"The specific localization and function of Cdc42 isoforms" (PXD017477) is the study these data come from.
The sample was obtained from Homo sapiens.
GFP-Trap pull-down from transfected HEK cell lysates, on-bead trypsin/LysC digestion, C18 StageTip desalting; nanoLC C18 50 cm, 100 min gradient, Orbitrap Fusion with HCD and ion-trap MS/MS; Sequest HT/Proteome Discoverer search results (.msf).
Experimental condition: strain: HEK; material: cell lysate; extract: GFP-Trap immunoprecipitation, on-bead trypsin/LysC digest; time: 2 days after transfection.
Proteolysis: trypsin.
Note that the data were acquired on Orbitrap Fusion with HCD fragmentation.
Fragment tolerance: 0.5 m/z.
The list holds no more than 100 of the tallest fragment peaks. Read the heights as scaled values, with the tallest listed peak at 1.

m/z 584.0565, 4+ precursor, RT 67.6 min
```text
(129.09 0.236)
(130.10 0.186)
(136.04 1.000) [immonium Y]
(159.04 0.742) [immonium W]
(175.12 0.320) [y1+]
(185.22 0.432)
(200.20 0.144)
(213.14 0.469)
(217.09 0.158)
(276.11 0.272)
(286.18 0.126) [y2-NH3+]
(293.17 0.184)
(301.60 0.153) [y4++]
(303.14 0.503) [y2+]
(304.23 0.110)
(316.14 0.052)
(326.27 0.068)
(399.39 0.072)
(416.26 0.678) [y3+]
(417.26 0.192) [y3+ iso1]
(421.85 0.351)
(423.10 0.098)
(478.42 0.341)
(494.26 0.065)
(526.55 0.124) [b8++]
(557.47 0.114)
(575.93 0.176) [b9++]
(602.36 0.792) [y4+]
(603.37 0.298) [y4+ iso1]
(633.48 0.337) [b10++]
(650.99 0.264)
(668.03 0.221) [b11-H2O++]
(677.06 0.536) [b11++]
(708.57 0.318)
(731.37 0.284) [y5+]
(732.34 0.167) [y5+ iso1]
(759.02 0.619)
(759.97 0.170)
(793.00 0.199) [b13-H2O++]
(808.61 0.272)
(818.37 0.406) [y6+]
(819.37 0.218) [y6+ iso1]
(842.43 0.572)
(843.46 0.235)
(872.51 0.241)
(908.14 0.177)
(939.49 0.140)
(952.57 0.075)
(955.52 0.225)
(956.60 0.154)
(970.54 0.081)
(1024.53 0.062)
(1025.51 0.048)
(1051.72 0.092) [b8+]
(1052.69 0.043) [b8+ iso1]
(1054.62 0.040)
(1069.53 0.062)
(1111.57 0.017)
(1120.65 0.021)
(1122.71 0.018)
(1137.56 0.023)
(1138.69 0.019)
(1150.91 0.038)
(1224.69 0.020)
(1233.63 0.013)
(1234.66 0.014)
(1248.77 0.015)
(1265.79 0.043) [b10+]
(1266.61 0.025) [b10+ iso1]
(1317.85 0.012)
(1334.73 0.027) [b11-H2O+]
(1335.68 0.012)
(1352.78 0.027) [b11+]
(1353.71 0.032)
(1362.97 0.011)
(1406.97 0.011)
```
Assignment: KLQERPWLVDSYSEWLQR [99%]
Modifications: none; Calculated mass: 2332.1964 Da; Precursor mass error: +0.2 ppm; Residues whose order the peaks leave open: K1-L8